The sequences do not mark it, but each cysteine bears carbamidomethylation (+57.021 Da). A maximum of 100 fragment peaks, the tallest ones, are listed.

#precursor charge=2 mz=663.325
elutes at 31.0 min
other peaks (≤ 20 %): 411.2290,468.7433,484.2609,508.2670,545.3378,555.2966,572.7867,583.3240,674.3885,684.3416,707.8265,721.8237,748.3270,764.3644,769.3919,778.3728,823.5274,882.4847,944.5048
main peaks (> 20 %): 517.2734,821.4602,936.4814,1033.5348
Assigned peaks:
545.3378  y4
674.3885  y5 +E
821.4602  y6 +F
411.2290  y6++
936.4814  y7 +D
468.7433  y7++
1033.5348  y8 +P
517.2734  y8++
508.2670  y8-H2O++
572.7867  y9-H2O++
Shortlist:
1) YEPDFEKLER [99%]
Mods: none | Chemical formula: C60H88N14O20 | Matched intensity: 78% | Backbone bonds with an ion: 5 of 9 | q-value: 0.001

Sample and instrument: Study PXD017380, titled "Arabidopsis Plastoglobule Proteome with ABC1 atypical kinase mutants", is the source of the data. Species of origin: Arabidopsis thaliana. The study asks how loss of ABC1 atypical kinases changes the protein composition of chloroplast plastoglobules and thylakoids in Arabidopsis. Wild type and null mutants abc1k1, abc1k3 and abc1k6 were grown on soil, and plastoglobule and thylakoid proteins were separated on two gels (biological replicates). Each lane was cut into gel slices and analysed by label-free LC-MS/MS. Digestion was done with trypsin. These spectra were measured on Q Exactive.